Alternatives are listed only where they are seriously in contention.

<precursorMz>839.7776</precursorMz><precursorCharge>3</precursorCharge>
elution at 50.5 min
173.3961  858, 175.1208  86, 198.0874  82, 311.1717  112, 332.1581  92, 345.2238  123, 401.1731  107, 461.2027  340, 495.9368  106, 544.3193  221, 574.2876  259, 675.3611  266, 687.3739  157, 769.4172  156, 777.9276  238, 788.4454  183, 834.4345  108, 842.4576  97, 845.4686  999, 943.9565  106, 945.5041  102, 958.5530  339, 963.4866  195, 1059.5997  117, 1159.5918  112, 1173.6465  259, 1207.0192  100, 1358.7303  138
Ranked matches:
1. IW[Dioxidation]ELLFEPVNANTLGLMAQAVR (good)
PTMs: dioxidation on W2
Molecular formula: C114H181N29O33S
Theoretical neutral mass: 2516.3097 Da
Mass error: +0.5 ppm
Intensity explained: 76%
Backbone bonds with an ion: 16 of 21
Protein: 25-like lysozyme (FEAC_09180, A0A0D8FVT8)
Observed mass: 2516.311 Da
Fragment matches: 175.1208 (y1), 311.1717 (internal PVN), 332.1581 (b2), 345.2238 (y3), 461.2027 (b3), 544.3193 (y5), 574.2876 (b4), 675.3611 (y6), 687.3739 (b5), 769.4172 (y15-17^2+), 777.9276 (y15^2+), 788.4454 (y7), 834.4345 (b6), 842.4576 (y16^2+), 845.4686 (y8), 958.5530 (y9), 963.4866 (b7), 1059.5997 (y10), 1159.5918 (b9), 1173.6465 (y11), 1358.7303 (y13)

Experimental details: This one is from Ferrimicrobium acidiphilum DSM 19497. Sample conditions: run type: fraction series; strain: DSM 19497; material: cells; fraction: basic reverse phase fraction 09. The protease used was trypsin. Measured on Orbitrap Fusion (HCD).